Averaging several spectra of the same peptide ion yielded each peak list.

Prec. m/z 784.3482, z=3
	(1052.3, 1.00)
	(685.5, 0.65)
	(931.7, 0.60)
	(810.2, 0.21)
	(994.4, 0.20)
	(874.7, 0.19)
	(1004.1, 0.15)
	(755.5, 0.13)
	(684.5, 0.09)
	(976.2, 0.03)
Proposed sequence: TFLQNENITSHDDGTS[Phospho]HNLK (20%) or TFLQNENITS[Phospho]HDDGTSHNLK (15%) or TFLQNENITSHDDGT[Phospho]SHNLK (10%) or TFLQNENIT[Phospho]SHDDGTSHNLK (10%)
Positional isomers that this scan does not fully resolve.
Peaks accounted for, taking the likeliest candidate:
- y14 2+, 810.2
- y15 2+, 874.7
- y16 2+, 931.7
- y18 2+, 1052.3

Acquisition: The sample derives from Plasmodium falciparum. Fragmented by CID. Fragments were measured at unit resolution, so match them within 0.5 m/z.